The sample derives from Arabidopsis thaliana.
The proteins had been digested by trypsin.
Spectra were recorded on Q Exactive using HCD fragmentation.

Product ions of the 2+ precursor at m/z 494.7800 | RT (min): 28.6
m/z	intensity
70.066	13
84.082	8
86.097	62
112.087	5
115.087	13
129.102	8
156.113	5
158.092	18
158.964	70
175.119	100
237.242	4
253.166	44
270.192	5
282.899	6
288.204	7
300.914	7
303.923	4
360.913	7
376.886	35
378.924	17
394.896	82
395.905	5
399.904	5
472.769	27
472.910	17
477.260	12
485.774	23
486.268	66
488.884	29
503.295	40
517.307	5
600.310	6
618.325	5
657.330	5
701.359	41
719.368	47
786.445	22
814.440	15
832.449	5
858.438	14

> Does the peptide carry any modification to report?
Nope.

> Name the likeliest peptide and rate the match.
LRTDNTIR (99%)

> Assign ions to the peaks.
175.119 = y(1), 288.204 = y(2), 503.295 = y(4), 618.325 = y(5), 719.368 = y(6), 270.192 = b(2), 486.268 = b(4), 600.310 = b(5), 701.359 = b(6), 814.440 = b(7), 158.092 = y(1)-NH3, 858.438 = y(7)-NH3, 253.166 = b(2)-NH3, 786.445 = a(7), 485.774 = precursor-H2O^2, 86.097 = immonium L/I, 112.087 = immonium R-NH3

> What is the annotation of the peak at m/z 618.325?
m/z 618.325 is due to y(5), that is, the last 5 residues (DNTIR), charge 1+.

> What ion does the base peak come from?
m/z 175.119 is labelled y(1), which refers to the last residue (R), charge 1+.

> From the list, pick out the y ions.
y1, y2, y4, y5 and y6.